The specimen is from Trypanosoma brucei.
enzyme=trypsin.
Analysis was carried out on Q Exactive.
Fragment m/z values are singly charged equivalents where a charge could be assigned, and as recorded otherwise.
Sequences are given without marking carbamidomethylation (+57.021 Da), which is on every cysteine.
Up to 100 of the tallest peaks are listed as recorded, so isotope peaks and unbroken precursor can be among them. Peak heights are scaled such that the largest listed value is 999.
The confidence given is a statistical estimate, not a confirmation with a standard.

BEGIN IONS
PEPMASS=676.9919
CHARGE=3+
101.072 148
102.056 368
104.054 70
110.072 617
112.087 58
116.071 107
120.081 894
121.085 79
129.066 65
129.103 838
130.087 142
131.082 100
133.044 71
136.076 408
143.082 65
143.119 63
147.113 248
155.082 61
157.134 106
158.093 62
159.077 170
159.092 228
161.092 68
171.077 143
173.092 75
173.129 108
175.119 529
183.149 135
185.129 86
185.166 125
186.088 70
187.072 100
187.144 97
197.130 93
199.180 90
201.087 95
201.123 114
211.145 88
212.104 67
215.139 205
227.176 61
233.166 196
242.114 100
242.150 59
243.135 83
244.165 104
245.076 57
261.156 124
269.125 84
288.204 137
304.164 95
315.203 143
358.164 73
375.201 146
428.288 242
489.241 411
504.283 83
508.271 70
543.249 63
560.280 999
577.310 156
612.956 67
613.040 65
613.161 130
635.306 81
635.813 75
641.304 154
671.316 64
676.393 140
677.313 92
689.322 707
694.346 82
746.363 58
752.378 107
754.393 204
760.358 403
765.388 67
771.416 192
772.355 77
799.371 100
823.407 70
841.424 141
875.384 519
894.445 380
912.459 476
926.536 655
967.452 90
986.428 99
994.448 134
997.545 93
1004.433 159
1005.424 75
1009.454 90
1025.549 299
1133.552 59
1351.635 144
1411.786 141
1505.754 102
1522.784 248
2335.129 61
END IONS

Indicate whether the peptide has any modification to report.
No.

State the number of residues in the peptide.
18 amino acid residues.

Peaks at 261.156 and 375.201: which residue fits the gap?
Observed difference: 114.045. Matching residue: asparagine (N). Residue mass: 114.043.

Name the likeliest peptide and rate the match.
LFNEHLSALEDAEANAER (high)

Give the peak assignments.
102.056 (Imm-E), 110.072 (Imm-H), 112.087 (Imm-R-17), 120.081 (Imm-F), 121.085 (Imm-F isotope), 131.082 (internal-SA-28), 157.134 (internal-AL-28), 158.093 (y1-17), 159.077 (internal-SA), 173.092 (internal-AE-28), 173.129 (internal-LS-28), 175.119 (y1), 185.129 (internal-AL), 186.088 (internal-AN), 187.072 (internal-DA), 201.087 (internal-AE), 201.123 (internal-LS), 215.139 (internal-LE-28), 233.166 (a2), 243.135 (internal-LE), 245.076 (internal-ED), 261.156 (b2), 304.164 (y2), 358.164 (internal-LED), 375.201 (b3), 489.241 (y4), 543.249 (y5-17), 560.280 (y5), 635.306 (b11^2+), 635.813 (b11^2+ isotope), 641.304 (b5), 671.316 (prec-17^3+), 689.322 (y6), 754.393 (b6), 760.358 (y7), 823.407 (b7-18), 841.424 (b7), 875.384 (y8), 894.445 (b8-18), 912.459 (b8), 986.428 (y9-18), 997.545 (a9), 1004.433 (y9), 1025.549 (b9)

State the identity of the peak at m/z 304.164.
m/z 304.164 is due to y2, that is, the last 2 residues (ER), charge 1+.

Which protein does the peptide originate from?
Clu domain-containing protein (Tb08.4A8.470, Q57UX4), residues 2202 to 2219.

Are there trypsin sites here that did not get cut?
None were missed.

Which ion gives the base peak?
The peak at m/z 560.280 is y5: the last 5 residues (ANAER), charge 1+.